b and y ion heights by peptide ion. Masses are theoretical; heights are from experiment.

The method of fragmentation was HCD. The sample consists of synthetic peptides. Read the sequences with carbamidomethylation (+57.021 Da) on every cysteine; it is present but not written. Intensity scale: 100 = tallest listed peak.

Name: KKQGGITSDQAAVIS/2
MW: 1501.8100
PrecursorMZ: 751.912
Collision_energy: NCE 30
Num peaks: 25
106.0499 1 y1
219.1339 12 y2
257.1972 2 b2
318.2024 1 y3
385.2558 2 b3
389.2395 1 y4
442.2773 1 b4
458.2484 2 b9(2+)
460.2766 1 y5
499.2987 2 b5
522.2776 8 b10(2+)
557.7962 31 b11(2+)
588.3351 1 y6
593.3148 94 b12(2+)
612.3828 8 b6
642.8489 100 b13(2+)
687.8648 1 y14(2+)
699.3910 27 b14(2+)
713.4304 5 b7
800.4625 2 b8
915.4894 5 b9
1043.5480 3 b10
1114.5851 4 b11
1185.6222 11 b12
1284.6907 9 b13

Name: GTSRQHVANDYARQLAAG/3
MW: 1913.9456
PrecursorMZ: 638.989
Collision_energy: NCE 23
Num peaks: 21
147.0764 32 y2
218.1135 10 y3
334.1672 29 b6(2+)
383.7014 86 b7(2+)
419.2199 62 b8(2+)
476.2414 20 b9(2+)
530.2681 4 b5
533.7549 51 b10(2+)
615.2865 12 b11(2+)
650.8051 8 b12(2+)
667.3270 29 b6
686.3944 20 y7
728.8557 10 b13(2+)
766.3954 6 b7
792.8849 14 b14(2+)
835.4295 8 y15(2+)
849.4269 57 b15(2+)
884.9455 100 b16(2+)
964.4847 9 y9
1078.5276 31 y10
1149.5647 37 y11

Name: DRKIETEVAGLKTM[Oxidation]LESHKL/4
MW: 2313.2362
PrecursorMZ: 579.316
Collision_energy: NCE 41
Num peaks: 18
132.1019 100 y1
260.1969 54 y2
272.1353 22 b2
372.2060 14 b6(2+)
397.2558 20 y3
400.2303 31 b3
436.7273 25 b7(2+)
484.2878 24 y4
513.3143 17 b4
551.7999 15 y9(2+)
606.8328 28 b11(2+)
636.8527 23 y11(2+)
642.3569 50 b5
672.3712 38 y12(2+)
726.4145 36 y6
872.4472 36 b7
873.4499 27 y7
974.4976 15 y8

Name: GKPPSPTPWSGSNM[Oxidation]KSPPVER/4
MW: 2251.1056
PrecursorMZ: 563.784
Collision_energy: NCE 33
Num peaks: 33
175.1190 23 y1
186.1237 50 b2
202.1186 2 y3(2+)
282.6606 11 b6(2+)
283.1765 4 b3
299.1714 18 y5(2+)
304.1616 4 y2
333.1845 19 b7(2+)
342.6874 3 y6(2+)
380.2292 2 b4
381.7109 9 b8(2+)
406.7349 2 y7(2+)
467.2613 22 b5
474.7505 2 b9(2+)
480.2526 50 y8(2+)
500.2827 20 y4
529.9243 60 y14(3+)
537.2740 15 y9(2+)
580.7900 4 y10(2+)
597.3355 97 y5
609.3008 31 y11(2+)
652.8168 100 y12(2+)
657.3194 3 y18(3+)
665.3617 48 b7
684.3675 57 y6
689.6703 22 y19(3+)
693.3386 2 b20(3+)
745.8564 44 y13(2+)
794.3828 77 y14(2+)
812.4625 14 y7
844.9067 3 y15(2+)
959.4979 2 y8
1304.6263 4 y12

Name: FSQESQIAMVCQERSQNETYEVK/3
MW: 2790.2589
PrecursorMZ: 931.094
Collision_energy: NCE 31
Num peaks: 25
147.1128 13 y1
235.1077 11 b2
246.1812 28 y2
363.1663 10 b3
375.2238 6 y3
492.2089 13 b4
538.2871 9 y4
579.2409 4 b5
639.3348 9 y5
707.2995 7 b6
820.3835 6 b7
835.8755 22 y13(2+)
882.4203 7 y7
885.4098 24 y14(2+)
891.4009 7 b15(2+)
891.4207 7 b8
950.9301 42 y15(2+)
986.4486 100 y16(2+)
1042.9906 55 y17(2+)
1097.5110 4 y9
1107.0199 20 y18(2+)
1150.5359 68 y19(2+)
1215.0573 37 y20(2+)
1322.6025 5 y22(2+)
1323.0840 7 b22(2+)